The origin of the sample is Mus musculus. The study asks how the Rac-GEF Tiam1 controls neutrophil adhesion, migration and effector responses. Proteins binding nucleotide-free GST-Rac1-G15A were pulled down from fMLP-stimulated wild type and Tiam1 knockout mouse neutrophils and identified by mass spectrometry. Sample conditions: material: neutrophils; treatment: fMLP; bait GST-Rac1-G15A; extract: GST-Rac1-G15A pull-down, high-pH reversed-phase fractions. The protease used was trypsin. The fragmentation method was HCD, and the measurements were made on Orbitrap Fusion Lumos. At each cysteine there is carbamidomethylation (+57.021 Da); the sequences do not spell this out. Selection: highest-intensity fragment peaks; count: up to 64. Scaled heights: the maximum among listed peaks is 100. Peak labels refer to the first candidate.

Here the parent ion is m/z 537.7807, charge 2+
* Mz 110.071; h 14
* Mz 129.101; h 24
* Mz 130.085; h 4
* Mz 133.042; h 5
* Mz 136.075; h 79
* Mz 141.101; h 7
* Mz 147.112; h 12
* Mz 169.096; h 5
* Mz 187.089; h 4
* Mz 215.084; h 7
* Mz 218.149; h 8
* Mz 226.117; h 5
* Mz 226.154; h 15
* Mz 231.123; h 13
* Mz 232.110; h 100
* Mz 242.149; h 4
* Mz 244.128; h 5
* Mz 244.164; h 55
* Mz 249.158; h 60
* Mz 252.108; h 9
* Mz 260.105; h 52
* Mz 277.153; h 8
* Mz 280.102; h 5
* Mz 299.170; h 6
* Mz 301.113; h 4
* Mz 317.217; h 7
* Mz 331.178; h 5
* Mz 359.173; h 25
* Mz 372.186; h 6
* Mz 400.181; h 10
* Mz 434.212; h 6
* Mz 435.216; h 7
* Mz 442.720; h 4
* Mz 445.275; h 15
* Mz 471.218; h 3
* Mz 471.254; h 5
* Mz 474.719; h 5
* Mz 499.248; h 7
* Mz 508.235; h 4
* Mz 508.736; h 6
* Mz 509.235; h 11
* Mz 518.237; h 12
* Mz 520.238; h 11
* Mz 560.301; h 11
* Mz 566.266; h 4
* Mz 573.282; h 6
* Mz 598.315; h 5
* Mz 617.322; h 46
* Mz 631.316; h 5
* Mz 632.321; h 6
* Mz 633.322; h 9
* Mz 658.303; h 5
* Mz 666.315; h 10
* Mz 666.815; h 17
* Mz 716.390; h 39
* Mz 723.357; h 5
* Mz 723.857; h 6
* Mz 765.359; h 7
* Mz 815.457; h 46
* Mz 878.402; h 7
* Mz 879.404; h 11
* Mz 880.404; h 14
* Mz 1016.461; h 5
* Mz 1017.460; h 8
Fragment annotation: none
Sequence: unassigned
Precursor neutral mass: 1073.547 Da